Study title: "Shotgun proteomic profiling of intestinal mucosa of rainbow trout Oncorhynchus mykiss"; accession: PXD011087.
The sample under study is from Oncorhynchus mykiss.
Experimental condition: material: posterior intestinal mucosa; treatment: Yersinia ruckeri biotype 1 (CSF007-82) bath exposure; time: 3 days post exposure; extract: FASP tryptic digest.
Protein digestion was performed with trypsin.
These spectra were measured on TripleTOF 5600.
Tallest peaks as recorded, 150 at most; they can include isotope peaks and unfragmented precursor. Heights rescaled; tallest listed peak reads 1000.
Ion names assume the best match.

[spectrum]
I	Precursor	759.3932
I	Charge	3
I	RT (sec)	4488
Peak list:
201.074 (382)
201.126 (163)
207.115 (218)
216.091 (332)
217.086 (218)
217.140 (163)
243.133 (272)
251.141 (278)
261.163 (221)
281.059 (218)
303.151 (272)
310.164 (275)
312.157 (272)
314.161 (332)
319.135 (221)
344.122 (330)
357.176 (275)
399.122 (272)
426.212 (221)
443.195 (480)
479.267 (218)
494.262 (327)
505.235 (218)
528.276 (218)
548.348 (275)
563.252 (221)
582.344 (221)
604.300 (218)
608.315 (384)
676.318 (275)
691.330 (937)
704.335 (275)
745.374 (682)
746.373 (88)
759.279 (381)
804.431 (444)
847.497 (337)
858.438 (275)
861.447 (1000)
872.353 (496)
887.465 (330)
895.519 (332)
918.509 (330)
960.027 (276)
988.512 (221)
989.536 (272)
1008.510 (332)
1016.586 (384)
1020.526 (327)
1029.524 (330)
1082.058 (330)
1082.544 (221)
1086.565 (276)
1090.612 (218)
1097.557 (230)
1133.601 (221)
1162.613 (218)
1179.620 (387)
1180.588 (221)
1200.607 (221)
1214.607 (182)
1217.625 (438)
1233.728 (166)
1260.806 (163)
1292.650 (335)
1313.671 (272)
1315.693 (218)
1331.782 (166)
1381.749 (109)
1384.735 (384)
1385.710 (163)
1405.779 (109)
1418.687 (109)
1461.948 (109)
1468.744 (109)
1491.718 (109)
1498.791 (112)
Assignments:
mz,ion
494.262,y4+
608.315,y5+ +N
745.374,y6+ +H
858.438,y7+ +L
479.267,y8++ +V
1086.565,y9+ +E
1214.607,y10+ +Q
1313.671,y11+ +V
1384.735,y12+ +A
887.465,y15++ +FLE
1082.058,y19++
201.126,b2+ +IS
1029.524,y18-H2O++
746.373,y6+ isotope
Best hit: ISSQSFLEAVQEVLHNPSYK
Match probability: 99%
Matched intensity: 19%
Bonds covered: 12 of 19
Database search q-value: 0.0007
Protein match: UDP-glucuronosyltransferase (LOC110491705, A0A8C7SRW2)
Location: 427-446
Species: Oncorhynchus mykiss
Measured neutral mass: 2275.158 Da